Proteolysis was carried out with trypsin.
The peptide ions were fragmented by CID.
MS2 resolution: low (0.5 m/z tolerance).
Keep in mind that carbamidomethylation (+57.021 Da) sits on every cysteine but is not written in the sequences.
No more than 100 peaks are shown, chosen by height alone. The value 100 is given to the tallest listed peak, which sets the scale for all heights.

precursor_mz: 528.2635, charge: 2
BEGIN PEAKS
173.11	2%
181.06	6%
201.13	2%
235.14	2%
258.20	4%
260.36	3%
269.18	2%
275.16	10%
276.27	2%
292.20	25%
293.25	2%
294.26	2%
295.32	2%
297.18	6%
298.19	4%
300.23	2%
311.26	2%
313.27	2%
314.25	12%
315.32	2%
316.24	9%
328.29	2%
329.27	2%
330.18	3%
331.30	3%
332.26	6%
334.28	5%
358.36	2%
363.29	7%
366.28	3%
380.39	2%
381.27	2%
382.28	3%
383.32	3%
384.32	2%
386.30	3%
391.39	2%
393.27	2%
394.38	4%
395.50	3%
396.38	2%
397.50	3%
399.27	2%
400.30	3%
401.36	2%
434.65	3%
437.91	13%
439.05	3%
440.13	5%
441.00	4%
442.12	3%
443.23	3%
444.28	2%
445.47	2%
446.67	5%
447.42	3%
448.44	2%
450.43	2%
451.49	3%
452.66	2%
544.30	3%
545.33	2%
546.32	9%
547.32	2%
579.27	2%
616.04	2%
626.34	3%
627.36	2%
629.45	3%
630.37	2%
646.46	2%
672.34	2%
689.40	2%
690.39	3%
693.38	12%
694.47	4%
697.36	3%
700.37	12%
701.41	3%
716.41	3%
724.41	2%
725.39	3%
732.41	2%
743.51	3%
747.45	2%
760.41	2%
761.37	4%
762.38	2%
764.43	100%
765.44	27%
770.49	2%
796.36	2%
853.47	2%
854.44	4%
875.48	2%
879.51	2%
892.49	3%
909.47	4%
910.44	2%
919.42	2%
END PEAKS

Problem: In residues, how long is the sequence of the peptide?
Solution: 9 amino acid residues.

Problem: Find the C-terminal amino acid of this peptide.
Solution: Lysine, K.

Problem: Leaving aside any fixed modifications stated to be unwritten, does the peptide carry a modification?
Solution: Yes (oxidation on M4).

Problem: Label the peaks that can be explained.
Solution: 260.36 -> y2 | 331.30 -> y3 | 546.32 -> y5 | 693.38 -> y6 | 764.43 -> y7 | 292.20 -> b2 | 363.29 -> b3 | 725.39 -> b6 | 909.47 -> b8 | 314.25 -> y3-NH3 | 747.45 -> y7-NH3 | 875.48 -> y8-NH3 | 437.91 -> y8-H2O++ | 275.16 -> b2-NH3 | 547.32 -> y5 M+1 | 694.47 -> y6 M+1 | 765.44 -> y7 M+1 | 910.44 -> b8 M+1

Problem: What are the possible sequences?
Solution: YQAM(ox)SQALK
Probability: 99%
Also possible: nothing close

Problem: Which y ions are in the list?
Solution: y2, y3, y5, y6 and y7.

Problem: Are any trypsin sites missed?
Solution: No.